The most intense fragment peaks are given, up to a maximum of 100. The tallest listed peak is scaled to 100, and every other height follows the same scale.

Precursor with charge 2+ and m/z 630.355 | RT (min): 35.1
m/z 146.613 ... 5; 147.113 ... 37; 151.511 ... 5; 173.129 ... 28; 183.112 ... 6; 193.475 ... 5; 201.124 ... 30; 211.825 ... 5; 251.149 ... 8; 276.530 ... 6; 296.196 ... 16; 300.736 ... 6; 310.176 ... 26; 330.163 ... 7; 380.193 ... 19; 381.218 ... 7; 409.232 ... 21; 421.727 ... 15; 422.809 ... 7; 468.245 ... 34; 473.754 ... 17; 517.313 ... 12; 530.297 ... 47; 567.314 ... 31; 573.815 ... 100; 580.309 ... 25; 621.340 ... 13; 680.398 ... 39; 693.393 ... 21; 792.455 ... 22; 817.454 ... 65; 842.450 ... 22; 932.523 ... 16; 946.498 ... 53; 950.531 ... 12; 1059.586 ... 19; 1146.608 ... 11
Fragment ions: y1 +K = 147.113 | y2 +Y = 310.176 | y3 +A = 381.218 | y4 +S = 468.245 | y5 +V = 567.314 | y6 +I = 680.398 | y7 +H = 817.454 | y7^2 = 409.232 | y8 +E = 946.498 | y8^2 = 473.754 | y9 +I = 1059.586 | y9^2 = 530.297 | y10 +S = 1146.608 | y10^2 = 573.815 | b2 +LS = 201.124 | b5 +IEH = 580.309 | b6 +I = 693.393 | b7 +V = 792.455 | b9 +SA = 950.531 | b2-H2O = 183.112 | b3-H2O = 296.196 | b9-H2O = 932.523 | a2 = 173.129 | precursor-H2O^2 = 621.340 | internal-HI = 251.149 | internal-IEH = 380.193
Proposed peptides:
* LSIEHIVSAYK, 0.99
Mods: none; Calculated mass: 1258.6921 Da; Matched intensity: 88%; Backbone bonds with an ion: 10 of 10; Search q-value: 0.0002; Protein: Alpha,alpha-trehalose-phosphate synthase [UDP-forming] 5 (TPS5, O23617); Location: 577-587; Species: Arabidopsis thaliana; Neutral mass: 1258.695 Da

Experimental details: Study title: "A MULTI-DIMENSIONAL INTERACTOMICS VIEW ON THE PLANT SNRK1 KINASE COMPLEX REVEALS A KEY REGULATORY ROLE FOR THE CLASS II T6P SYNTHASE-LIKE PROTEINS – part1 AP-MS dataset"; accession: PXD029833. Sample species: Arabidopsis thaliana. GSrhino tag affinity purification on IgG magnetic beads from total protein extracts (some with DSP cross-linking or digitonin, or TAP), on-bead or in-solution Trypsin/Lys-C digestion, label-free LC-MS/MS on LTQ Orbitrap Velos or Q Exactive. Proteolysis was carried out with trypsin.